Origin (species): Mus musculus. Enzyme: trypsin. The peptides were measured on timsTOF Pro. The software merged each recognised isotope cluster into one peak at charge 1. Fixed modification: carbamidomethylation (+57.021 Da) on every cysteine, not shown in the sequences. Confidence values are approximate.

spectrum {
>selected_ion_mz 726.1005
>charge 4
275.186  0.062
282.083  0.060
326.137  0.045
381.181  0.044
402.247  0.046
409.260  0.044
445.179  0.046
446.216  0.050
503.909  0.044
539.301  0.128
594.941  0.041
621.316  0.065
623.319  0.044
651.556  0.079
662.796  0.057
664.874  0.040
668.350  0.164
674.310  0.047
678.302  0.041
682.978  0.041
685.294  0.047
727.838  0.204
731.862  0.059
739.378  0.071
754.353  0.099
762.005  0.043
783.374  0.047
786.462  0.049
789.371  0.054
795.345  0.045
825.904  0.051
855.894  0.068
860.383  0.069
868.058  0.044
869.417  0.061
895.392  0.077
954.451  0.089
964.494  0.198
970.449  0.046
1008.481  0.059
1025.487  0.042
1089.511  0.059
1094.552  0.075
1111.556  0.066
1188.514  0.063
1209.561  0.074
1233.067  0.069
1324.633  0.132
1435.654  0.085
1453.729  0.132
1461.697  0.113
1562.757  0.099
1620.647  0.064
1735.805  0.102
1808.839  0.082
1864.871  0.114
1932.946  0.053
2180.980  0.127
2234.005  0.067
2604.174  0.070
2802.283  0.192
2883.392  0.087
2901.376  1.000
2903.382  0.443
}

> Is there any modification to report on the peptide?
Nope.

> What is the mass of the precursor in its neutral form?
Subtract 1.00728 from the m/z and multiply the result by 4: 2900.373 Da.

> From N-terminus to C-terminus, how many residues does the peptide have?
The peptide has 27 residues.

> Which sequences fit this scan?
1. VTVHWVDEAGASSTHCLSPQAEHAGVR | firm, 99%

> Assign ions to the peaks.
m/z 2901.376: precursor
m/z 964.494: y9
m/z 2802.283: y26
m/z 668.350: y6
m/z 1324.633: y12
m/z 539.301: y5
m/z 1864.871: y18
m/z 1461.697: y13
m/z 1562.757: y14
m/z 739.378: y7
m/z 860.383: b16-H2O++
m/z 1233.067: y23++
m/z 2234.005: b21
m/z 789.371: b15++
m/z 402.247: y4
m/z 868.058: y24+++
m/z 623.319: b5

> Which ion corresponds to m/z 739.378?
What appears at m/z 739.378 is y7, namely the last 7 residues (AEHAGVR), charge 1+.

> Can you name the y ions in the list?
y4, y5, y6, y7, y9, y12, y13, y14, y18, y23, y24 and y26.

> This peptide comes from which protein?
MKIAA0969 protein (Plekha6, Q69ZU4), residues 165 to 191.